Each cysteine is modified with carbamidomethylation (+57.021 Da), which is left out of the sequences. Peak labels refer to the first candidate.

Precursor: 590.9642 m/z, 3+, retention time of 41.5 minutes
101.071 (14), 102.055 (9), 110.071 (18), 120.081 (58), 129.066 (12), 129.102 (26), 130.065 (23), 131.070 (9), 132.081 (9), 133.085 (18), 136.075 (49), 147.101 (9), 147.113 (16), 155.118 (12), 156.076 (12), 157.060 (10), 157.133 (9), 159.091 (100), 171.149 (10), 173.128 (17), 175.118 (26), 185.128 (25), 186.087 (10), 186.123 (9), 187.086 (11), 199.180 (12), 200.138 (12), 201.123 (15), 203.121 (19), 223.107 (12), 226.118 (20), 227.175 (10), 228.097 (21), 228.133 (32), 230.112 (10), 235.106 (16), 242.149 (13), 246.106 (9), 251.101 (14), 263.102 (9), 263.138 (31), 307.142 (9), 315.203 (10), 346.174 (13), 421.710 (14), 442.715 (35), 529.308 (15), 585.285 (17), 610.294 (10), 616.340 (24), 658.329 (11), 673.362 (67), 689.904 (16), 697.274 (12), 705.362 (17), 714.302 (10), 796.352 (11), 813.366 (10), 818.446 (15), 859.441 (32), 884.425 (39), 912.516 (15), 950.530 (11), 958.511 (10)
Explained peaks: immonium E (102.06) | immonium W (159.09) | y1 (175.12) | b2 (186.09) | y4-NH3 2+ (228.13) | y8-NH3 2+ (421.71) | y5 (529.31) | precursor-NH3 3+ (585.29) | y6 (616.34) | y7 (673.36) | b7-NH3 (697.27) | b7 (714.30) | b8-NH3 (796.35) | b8 (813.37) | y8 (859.44) | y9 (958.51)
Top hit: ANNADEVVVWGSGSPLR
Match confidence: 99%
Lower-ranked matches: none found
Modifications: none
Elemental formula: C76H119N23O26
Precursor mass error: +0.6 ppm
Matched intensity: 33%
Observed mass: 1769.871 Da

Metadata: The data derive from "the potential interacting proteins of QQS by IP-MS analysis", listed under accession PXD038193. In terms of species, the sample is from Arabidopsis thaliana. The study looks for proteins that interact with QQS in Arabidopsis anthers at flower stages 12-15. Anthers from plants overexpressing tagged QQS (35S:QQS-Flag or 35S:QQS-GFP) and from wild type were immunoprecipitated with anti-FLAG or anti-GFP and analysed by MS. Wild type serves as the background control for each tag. Sample conditions: material: anthers; time: flower stage 12-15; genotype: QQS overexpression (35S:QQS-GFP); extract: anti-GFP immunoprecipitation. Cleavage enzyme: trypsin. Instrument: LTQ (fragmentation by HCD).